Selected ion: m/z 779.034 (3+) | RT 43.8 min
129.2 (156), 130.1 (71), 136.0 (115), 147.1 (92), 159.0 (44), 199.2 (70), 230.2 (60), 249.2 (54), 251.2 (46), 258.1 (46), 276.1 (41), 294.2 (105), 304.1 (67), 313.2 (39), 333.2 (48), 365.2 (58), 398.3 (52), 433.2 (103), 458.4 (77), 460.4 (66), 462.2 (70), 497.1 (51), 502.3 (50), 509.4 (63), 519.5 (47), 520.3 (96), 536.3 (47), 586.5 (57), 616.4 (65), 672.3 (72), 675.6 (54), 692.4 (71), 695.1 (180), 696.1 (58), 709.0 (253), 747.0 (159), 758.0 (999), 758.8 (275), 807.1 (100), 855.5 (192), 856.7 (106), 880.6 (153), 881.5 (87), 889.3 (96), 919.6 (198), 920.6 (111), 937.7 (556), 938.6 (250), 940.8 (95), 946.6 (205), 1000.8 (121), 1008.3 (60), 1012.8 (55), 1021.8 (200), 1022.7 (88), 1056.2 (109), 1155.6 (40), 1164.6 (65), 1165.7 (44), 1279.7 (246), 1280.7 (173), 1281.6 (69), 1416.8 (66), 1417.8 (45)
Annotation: 147.1 y1, 294.2 y2, 365.2 y3, 462.2 y4, 919.6 y8, 460.4 y8^2, 758.0 y13^2, 692.4 b5, 1164.6 b9, 1279.7 b10, 1416.8 b11, 709.0 b11^2, 807.1 b13^2, 880.6 b14^2, 937.7 b15^2, 129.2 y1-H2O, 1021.8 b17^2 or y17-H2O^2, 920.6 y8+i, 1165.7 b9+i, 1280.7 b10+i, 1417.8 b11+i
Call: FQREMETLEDHPVFNPAM[Oxidation]K
Chance of being right: 99%
Theoretical neutral mass: 2334.0773 Da
Matched intensity: 50%
Backbone bonds with an ion: 11 of 18
From protein: ATP-dependent RNA helicase DHX29 (DHX29, Q7Z478)
Organism: Homo sapiens
Neutral mass: 2334.080 Da

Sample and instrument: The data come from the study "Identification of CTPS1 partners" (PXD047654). In terms of species, the sample is from Homo sapiens. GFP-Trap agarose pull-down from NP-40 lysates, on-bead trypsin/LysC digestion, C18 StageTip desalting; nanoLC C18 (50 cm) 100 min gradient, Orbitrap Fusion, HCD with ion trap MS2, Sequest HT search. Conditions of this sample: strain: HEK293T; material: cells; extract: GFP-Trap immunoprecipitate, on-bead tryptic digest. Digest: trypsin. Fragmentation: HCD; instrument: Orbitrap Fusion. Fragment masses are of low resolution, good to about 0.5 m/z.